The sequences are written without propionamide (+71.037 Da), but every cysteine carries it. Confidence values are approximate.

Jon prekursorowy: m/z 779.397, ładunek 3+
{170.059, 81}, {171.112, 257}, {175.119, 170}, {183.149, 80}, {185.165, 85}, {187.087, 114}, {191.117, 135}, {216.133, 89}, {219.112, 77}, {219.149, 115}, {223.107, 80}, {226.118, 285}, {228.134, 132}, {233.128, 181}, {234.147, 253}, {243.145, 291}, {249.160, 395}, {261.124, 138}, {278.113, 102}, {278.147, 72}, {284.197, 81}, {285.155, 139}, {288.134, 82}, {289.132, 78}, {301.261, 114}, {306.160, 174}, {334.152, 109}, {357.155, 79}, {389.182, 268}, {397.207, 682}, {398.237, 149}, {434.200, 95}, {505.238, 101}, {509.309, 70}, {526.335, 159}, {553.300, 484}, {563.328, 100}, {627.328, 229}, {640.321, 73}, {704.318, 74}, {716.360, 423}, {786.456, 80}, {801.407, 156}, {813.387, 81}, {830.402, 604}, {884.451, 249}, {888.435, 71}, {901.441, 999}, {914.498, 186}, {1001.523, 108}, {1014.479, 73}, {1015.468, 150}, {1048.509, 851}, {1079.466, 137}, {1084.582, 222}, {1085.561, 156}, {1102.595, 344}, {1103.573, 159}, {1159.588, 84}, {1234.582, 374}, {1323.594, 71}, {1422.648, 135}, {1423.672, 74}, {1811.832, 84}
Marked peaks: y(2) +SK (234.147); y(3) +Y (397.207); y(5) +GV (553.300); y(6) +Y (716.360); y(7) +N (830.402); y(8) +A (901.441); y(9) +F (1048.509); y(10) +W (1234.582); y(12) +ST (1422.648); b(2) +IG (171.112); b(3) +I (284.197); b(4) +N (398.237); b(5) +K (526.335); b(7) +PY (786.456); b(8) +Q (914.498); b(9) +S (1001.523); b(10) +T (1102.595); y(2)-H2O (216.133); y(7)-NH3 (813.387); b(5)-NH3 (509.309); b(10)-H2O (1084.582); b(10)-NH3 (1085.561); FA-CO internal (191.117); FA internal (219.112); IN internal (228.134); PY-CO internal (233.128); NK internal (243.145); PY internal (261.124); NY internal (278.113); GIN internal (285.155); TW internal (288.134); WF-CO internal (306.160); WF internal (334.152); PYQ internal (389.182); NYGV internal (434.200)
Peptide matches:
  IGINKPYQSTWFANYGVYSK (0.99)
PTMs: none
Chemical formula: C111H158N26O30
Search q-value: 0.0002
Source protein: Small ribosomal subunit protein uS3c (rps3, A0A891ZMS3)
Location: 12-31
Order not fixed by the main ion series: I1-G2, P6-Y7, G16-V17, S19-K20

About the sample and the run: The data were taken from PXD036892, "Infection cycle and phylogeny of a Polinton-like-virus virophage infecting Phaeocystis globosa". Viral lysates: SDS lysis, SDS-PAGE and in-gel trypsin digestion, 60 min gradient. Cells: SDS lysis, bead beating and sonication, S-Trap in-solution trypsin digestion, 120 min gradient. Nano-LC-MS/MS on Q Exactive Plus or HF, positive mode, data-dependent HCD. Sample conditions: method: Q Exactive HF. Protease for the digest: trypsin. The fragmentation method was HCD.